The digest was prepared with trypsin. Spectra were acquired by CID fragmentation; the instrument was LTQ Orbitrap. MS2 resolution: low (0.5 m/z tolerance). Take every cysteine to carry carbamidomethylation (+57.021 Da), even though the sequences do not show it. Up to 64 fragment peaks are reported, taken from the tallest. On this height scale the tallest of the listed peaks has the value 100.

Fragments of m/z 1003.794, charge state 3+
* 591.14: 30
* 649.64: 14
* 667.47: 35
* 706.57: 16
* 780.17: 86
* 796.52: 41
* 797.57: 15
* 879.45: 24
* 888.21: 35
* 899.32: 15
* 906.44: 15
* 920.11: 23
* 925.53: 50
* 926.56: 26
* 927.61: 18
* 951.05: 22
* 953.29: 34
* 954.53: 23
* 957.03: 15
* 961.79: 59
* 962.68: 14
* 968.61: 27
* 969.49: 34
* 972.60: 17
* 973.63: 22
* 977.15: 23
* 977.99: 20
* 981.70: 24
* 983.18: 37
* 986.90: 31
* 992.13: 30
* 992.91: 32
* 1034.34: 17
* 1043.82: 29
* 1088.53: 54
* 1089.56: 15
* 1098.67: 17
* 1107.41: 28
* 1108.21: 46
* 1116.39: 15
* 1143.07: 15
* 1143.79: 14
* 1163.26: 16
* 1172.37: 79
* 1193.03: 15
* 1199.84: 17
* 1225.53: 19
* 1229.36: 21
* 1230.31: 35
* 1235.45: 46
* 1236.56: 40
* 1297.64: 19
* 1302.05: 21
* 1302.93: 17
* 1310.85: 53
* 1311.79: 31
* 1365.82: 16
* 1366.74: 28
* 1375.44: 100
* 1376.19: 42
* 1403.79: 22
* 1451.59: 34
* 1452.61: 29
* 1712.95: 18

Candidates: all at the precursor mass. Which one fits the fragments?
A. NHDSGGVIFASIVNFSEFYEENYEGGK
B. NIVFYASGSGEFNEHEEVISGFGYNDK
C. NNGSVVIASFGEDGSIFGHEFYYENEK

A, peptide NHDSGGVIFASIVNFSEFYEENYEGGK. Matches (b and y ions) = 22 for A, 2 for B and 3 for C.

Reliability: secure, 99%
Peak identities: y7 at 796.52; y8 at 925.53; y9 at 1088.53; y10 at 1235.45; y12 at 1451.59; y14 at 1712.95; y15++ at 906.44; b13 at 1297.64; b13++ at 649.64; b14++ at 706.57; b15++ at 780.17; b17++ at 888.21; b18++ at 961.79; b22++ at 1229.36; b23++ at 1310.85; b24++ at 1375.44; b25++ at 1403.79; b20-H2O++ at 1098.67; y6 or b7 at 667.47; b20++ or y19-NH3++ at 1107.41; b21-H2O++ or y20-H2O++ at 1163.26; y20++ or b21++ at 1172.37; y7 isotope at 797.57; y8 isotope at 926.56; y9 isotope at 1089.56; y10 isotope at 1236.56; y12 isotope at 1452.61